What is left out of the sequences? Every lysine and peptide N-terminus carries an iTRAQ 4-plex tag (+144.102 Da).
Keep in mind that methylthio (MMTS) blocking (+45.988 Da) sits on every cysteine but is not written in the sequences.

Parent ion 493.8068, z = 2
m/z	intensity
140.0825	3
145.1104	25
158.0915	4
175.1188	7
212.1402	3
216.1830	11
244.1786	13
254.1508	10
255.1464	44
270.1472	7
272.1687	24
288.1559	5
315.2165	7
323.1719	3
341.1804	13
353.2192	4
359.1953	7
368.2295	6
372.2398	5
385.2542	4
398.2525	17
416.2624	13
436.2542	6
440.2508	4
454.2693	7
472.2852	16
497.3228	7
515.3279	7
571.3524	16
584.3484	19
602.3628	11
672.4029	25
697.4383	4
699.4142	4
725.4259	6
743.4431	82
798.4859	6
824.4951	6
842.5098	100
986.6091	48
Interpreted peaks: 145.11 (intact tag), 158.09 (y1-NH3), 175.12 (y1), 216.18 (a1), 244.18 (b1), 255.15 (y2-NH3), 272.17 (y2), 288.16 (TVS internal), 315.22 (b2), 368.23 (y3-NH3), 385.25 (y3), 398.25 (b3-H2O), 416.26 (b3), 454.27 (y4-H2O), 472.29 (y4), 497.32 (b4-H2O), 515.33 (b4), 571.35 (y5), 584.35 (b5-H2O), 602.36 (b5), 672.40 (y6), 697.44 (b6-H2O), 725.43 (y7-H2O), 743.44 (y7), 986.61 (parent)
Possible sequences:
1. VATVSLPR, 99%
Chemical formula: C41[13C]3H79N12[15N]O12 | Mass error: -5.2 ppm | Bonds covered: 7 of 7 | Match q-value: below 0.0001 | Protein match: Trypsin (P00761) | Residues: 108-115 | Measured neutral mass: 985.599 Da

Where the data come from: The sample analysed here came from Acidithiobacillus ferrooxidans ATCC 53993. Experimental condition: strain: ATCC 53993; material: cells; itraq mix: control (114), adapted to 100 mM CdSO4 (115), 60 min shock in 75 mM CdSO4 (116). Proteins were cut into peptides with trypsin. Instrument: TripleTOF 5600.